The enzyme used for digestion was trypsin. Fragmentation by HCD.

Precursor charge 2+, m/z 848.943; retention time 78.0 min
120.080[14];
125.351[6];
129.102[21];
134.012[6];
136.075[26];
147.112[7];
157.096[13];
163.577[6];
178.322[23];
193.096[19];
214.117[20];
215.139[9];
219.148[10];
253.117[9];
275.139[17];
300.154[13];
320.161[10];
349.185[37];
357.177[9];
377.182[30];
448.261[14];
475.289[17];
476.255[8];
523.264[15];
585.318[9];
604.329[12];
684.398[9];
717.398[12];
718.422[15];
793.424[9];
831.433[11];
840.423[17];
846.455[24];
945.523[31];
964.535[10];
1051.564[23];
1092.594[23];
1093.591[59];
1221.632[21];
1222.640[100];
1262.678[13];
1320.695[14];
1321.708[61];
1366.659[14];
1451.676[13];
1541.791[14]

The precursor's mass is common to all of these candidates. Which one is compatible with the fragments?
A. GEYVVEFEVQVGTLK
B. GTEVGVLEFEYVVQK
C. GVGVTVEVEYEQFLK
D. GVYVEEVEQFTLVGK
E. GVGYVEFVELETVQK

Best fit: E

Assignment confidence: 0.99
Fragment ions: 120.080 is imm F; 129.102 is a2; 136.075 is imm Y; 147.112 is y1; 157.096 is b2; 214.117 is b3; 320.161 is internal VGY; 349.185 is a4; 377.182 is b4; 475.289 is y4; 476.255 is b5; 604.329 is y5; 840.423 is parent-NH3++; 846.455 is y7; 945.523 is y8; 1092.594 is y9; 1221.632 is y10; 1320.695 is y11